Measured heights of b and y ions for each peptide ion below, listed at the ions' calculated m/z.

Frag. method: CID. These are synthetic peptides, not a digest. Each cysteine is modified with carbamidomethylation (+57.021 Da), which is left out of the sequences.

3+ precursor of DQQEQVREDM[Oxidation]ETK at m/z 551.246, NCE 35
189.11,5 [y3 2+];
244.09,108 [b2];
248.16,26 [y2];
262.62,2 [y4 2+];
320.14,1 [y5 2+];
372.15,24 [b3];
377.20,6 [y3];
384.66,5 [y6 2+];
442.71,8 [b7 2+];
462.71,130 [y7 2+];
501.19,28 [b4];
507.24,45 [b8 2+];
512.24,131 [y8 2+];
524.24,46 [y4];
564.75,6 [b9 2+];
576.27,85 [y9 2+];
629.25,13 [b5];
638.27,3 [b10 2+];
639.27,10 [y5];
640.79,345 [y10 2+];
702.79,19 [b11 2+];
704.82,999 [y11 2+];
728.32,31 [b6];
753.31,4 [b12 2+];
768.31,16 [y6];
884.42,2 [b7];
1023.48,1 [y8];
1128.49,1 [b9];
1275.53,1 [b10]

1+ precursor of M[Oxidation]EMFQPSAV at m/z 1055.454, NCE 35
373.21,132 [y4];
408.13,287 [b3];
501.27,111 [y5];
555.19,159 [b4];
648.34,89 [y6];
683.25,999 [b5];
779.38,50 [y7];
780.31,37 [b6];
867.34,100 [b7];
908.42,8 [y8];
938.37,660 [b8]

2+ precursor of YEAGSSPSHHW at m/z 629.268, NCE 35
205.10,28 [y1];
293.11,407 [b2];
332.15,19 [y5 2+];
342.16,85 [y2];
364.15,125 [b3];
375.67,19 [y6 2+];
419.19,37 [y7 2+];
421.17,39 [b4];
447.70,44 [y8 2+];
479.21,41 [y3];
483.21,999 [y9 2+];
508.20,36 [b5];
527.22,147 [b10 2+];
547.74,130 [y10 2+];
566.25,39 [y4];
595.24,50 [b6];
663.30,533 [y5];
692.29,3 [b7];
750.33,334 [y6];
779.32,32 [b8];
837.36,187 [y7];
894.39,402 [y8];
916.38,47 [b9];
965.42,724 [y9];
1053.44,103 [b10];
1094.46,18 [y10]

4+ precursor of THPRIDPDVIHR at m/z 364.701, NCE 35
120.06,3 [b2 2+];
142.43,1 [y3 3+];
156.59,18 [y2 2+];
175.12,32 [y1];
175.45,32 [y4 3+];
202.46,1 [b5 3+];
213.13,65 [y3 2+];
239.11,276 [b2];
246.14,9 [y6 3+];
246.64,9 [b4 2+];
262.67,128 [y4 2+];
273.15,5 [b7 3+];
284.48,3 [y7 3+];
303.18,2 [b5 2+];
312.18,236 [y2];
320.18,6 [y5 2+];
322.18,4 [y8 3+];
336.17,6 [b3];
368.71,79 [y6 2+];
374.21,6 [y9 3+];
382.21,3 [b10 3+];
406.56,999 [y10 3+];
409.22,11 [b7 2+];
425.26,122 [y3];
426.22,32 [y7 2+];
452.25,40 [y11 3+];
466.73,153 [b8 2+];
492.27,1 [b4];
516.27,213 [b9 2+];
524.33,36 [y4];
560.81,1 [y9 2+];
572.81,4 [b10 2+];
605.35,1 [b5];
609.34,4 [y10 2+];
639.36,13 [y5];
641.34,2 [b11 2+];
720.38,4 [b6];
736.41,6 [y6];
817.43,1 [b7];
851.44,1 [y7];
932.46,2 [b8];
1031.53,1 [b9]

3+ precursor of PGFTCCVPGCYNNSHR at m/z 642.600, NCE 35
200.11,6 [y3 2+];
257.13,23 [y4 2+];
302.15,90 [b3];
312.18,63 [y2];
314.15,38 [y5 2+];
395.68,88 [y6 2+];
399.21,126 [y3];
403.20,51 [b4];
475.70,103 [y7 2+];
504.21,68 [y8 2+];
513.25,290 [y4];
552.74,999 [y9 2+];
563.23,95 [b5];
602.27,250 [y10 2+];
627.30,245 [y5];
682.29,35 [y11 2+];
723.26,202 [b6];
762.30,169 [y12 2+];
790.36,274 [y6];
812.82,342 [y13 2+];
822.33,695 [b7];
876.34,93 [b15 2+];
886.36,228 [y14 2+];
914.87,246 [y15 2+];
919.38,20 [b8];
950.39,64 [y7];
976.40,39 [b9];
1007.41,111 [y8];
1104.46,530 [y9];
1136.43,55 [b10];
1203.53,11 [y10];
1299.50,8 [b11];
1363.56,2 [y11];
1413.54,1 [b12];
1527.58,2 [b13];
1614.61,3 [b14]

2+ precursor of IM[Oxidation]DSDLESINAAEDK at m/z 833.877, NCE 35
261.13,54 [b2];
262.14,64 [y2];
376.15,86 [b3];
391.18,92 [y3];
462.22,226 [y4];
463.19,91 [b4];
533.26,210 [y5];
545.27,5 [y10 2+];
578.21,229 [b5];
602.79,4 [y11 2+];
646.30,32 [y12 2+];
647.30,855 [y6];
691.30,233 [b6];
703.82,7 [y13 2+];
760.38,272 [y7];
777.34,197 [y14 2+];
820.34,340 [b7];
847.42,999 [y8];
907.37,102 [b8];
976.46,741 [y9];
1020.46,230 [b9];
1089.54,360 [y10];
1134.50,84 [b10];
1204.57,200 [y11];
1205.54,221 [b11];
1276.57,115 [b12];
1291.60,198 [y12];
1405.62,74 [b13];
1406.63,622 [y13];
1520.64,55 [b14];
1553.66,2 [y14]

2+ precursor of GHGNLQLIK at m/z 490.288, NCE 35
147.11,43 [y1];
195.09,333 [b2];
240.12,2 [b5 2+];
251.17,2 [y4 2+];
252.11,42 [b3];
260.20,58 [y2];
304.15,5 [b6 2+];
360.69,33 [b7 2+];
366.15,21 [b4];
373.28,55 [y3];
393.25,2 [y7 2+];
417.24,26 [b8 2+];
461.78,151 [y8 2+];
479.24,39 [b5];
501.34,36 [y4];
607.29,54 [b6];
614.42,38 [y5];
720.38,146 [b7];
728.47,117 [y6];
785.49,999 [y7];
833.46,236 [b8];
922.55,1 [y8]

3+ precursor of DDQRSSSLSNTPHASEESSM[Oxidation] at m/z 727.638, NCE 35
231.06,1 [b2];
253.09,58 [y2];
258.11,1 [b4 2+];
340.12,46 [y3];
345.15,1 [b6 2+];
359.12,1 [b3];
388.66,2 [b7 2+];
445.20,10 [b8 2+];
447.17,1 [y8 2+];
469.16,18 [y4];
488.72,17 [b9 2+];
495.70,17 [y9 2+];
515.22,5 [b4];
545.74,12 [b10 2+];
546.22,31 [y10 2+];
596.27,57 [b11 2+];
598.20,12 [y5];
602.25,6 [b5];
603.24,13 [y11 2+];
646.76,44 [y12 2+];
685.23,9 [y6];
689.28,27 [b6];
746.81,7 [y14 2+];
748.84,14 [b14 2+];
756.27,6 [y7];
776.32,10 [b7];
790.33,5 [y15 2+];
792.36,53 [b15 2+];
833.85,3 [y16 2+];
856.88,180 [b16 2+];
889.40,44 [b8];
893.33,18 [y8];
911.90,4 [y17 2+];
921.40,737 [b17 2+];
964.91,617 [b18 2+];
976.43,19 [b9];
990.38,184 [y9];
1008.43,999 [b19 2+];
1033.44,1 [y19 2+];
1090.48,21 [b10];
1091.43,31 [y10];
1191.52,17 [b11];
1205.47,7 [y11];
1288.58,1 [b12];
1292.51,6 [y12];
1425.64,1 [b13];
1496.67,1 [b14]

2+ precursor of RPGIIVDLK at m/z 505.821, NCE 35
147.11,13 [y1];
254.16,27 [b2];
260.20,413 [y2];
269.18,1 [b5 2+];
311.18,1 [b3];
375.22,20 [y3];
376.23,13 [b7 2+];
379.24,75 [y7 2+];
424.27,7 [b4];
427.77,2 [y8 2+];
432.77,18 [b8 2+];
474.29,15 [y4];
537.35,12 [b5];
587.38,9 [y5];
636.42,29 [b6];
700.46,1 [y6];
751.45,999 [b7];
757.48,31 [y7];
854.53,14 [y8];
864.53,91 [b8]